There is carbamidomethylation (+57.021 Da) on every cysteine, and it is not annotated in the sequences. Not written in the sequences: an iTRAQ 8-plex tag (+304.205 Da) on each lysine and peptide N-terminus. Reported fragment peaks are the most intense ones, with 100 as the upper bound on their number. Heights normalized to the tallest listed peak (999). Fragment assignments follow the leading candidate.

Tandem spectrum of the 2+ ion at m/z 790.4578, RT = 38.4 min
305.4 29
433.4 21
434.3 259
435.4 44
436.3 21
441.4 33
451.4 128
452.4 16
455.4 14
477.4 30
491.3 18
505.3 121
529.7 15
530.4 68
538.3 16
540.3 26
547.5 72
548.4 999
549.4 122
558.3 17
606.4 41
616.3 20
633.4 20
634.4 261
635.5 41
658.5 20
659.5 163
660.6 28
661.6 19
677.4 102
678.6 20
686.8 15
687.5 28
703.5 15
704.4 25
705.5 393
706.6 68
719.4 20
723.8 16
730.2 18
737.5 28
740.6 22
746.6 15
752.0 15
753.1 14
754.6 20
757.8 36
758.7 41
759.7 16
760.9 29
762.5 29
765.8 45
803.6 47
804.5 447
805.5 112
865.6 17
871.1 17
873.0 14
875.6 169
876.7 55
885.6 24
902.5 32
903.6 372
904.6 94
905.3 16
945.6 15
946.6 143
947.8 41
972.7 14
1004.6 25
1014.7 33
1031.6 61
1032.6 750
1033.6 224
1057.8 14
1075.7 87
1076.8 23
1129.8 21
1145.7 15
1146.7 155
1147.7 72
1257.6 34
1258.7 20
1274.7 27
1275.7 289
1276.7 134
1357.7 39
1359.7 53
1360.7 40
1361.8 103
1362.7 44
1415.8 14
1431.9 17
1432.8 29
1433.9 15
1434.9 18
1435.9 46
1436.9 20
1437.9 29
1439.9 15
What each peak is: 433.4: y1-H2O+, 434.3: b1+, 435.4: b1+ 13C, 451.4: y1+, 452.4: y1+ 13C, 477.4: a2+, 505.3: b2+, 530.4: y2-H2O+, 548.4: y2+, 549.4: y2+ 13C, 606.4: a3+, 616.3: b3-H2O+, 634.4: b3+, 635.5: b3+ 13C, 659.5: y3-H2O+, 660.6: y3-H2O+ 13C, 677.4: y3+, 678.6: y3+ 13C, 687.5: b4-H2O+, 705.5: b4+, 706.6: b4+ 13C, 804.5: b5+, 805.5: b5+ 13C, 875.6: y5+, 876.7: y5+ 13C, 885.6: b6-H2O+, 903.6: b6+, 904.6: b6+ 13C, 946.6: y6+, 947.8: y6+ 13C, 1004.6: a7+, 1014.7: b7-H2O+, 1032.6: b7+, 1033.6: b7+ 13C, 1075.7: y7+, 1076.8: y7+ 13C, 1146.7: y8+, 1147.7: y8+ 13C
Candidates, best first:
1. EAEAVVEPK (confidence 0.99)
Elemental formula: C56[13C]14H118N16[15N]2O22 | Intensity explained: 74% | Backbone bonds with an ion: 8 of 8 | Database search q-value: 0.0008 | Protein match: Peptidylglycine alpha-amidating monooxygenase (Pam, P14925)

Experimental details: Material from Rattus rattus was analysed. The protease here was trypsin. Mass spectrometer: LTQ Orbitrap Velos. Fragmentation method: CID. Fragment tolerance: 0.5 m/z.